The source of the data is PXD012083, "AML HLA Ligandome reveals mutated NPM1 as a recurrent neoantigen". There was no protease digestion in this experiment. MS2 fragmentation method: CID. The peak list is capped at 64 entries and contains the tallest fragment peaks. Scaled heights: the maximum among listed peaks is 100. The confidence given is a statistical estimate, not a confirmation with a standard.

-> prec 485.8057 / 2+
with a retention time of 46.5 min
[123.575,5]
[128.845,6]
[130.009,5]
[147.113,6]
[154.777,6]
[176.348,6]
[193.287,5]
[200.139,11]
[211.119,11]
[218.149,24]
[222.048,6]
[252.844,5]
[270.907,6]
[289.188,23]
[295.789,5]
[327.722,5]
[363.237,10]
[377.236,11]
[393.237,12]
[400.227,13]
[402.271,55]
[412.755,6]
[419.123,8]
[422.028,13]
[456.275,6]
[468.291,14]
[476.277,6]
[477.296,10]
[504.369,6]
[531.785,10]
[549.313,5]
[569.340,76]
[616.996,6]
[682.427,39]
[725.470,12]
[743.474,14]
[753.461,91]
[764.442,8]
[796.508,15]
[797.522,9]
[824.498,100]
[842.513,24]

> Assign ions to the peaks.
y1	147.113
y2-H2O	200.139
b2-NH3	211.119
y2	218.149
y3	289.188
y7-H2O^2+	363.237
b7^2+	377.236
y4	402.271
b8^2+	412.755
parent-NH3^2+	477.296
b5	569.340
b6	682.427
a7	725.470
y7	743.474
b7	753.461
a8	796.508
b8	824.498

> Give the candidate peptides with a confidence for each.
ARLVEIAAK
Confidence: 0.98

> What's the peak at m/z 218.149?
That's y2 at m/z 218.149, in other words the last 2 residues (AK), charge 1+.

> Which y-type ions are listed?
y1, y2, y3, y4 and y7.

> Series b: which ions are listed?
b5, b6, b7 and b8.

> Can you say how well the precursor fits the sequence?
theoretical_mz=485.8058; error=-0.3 ppm.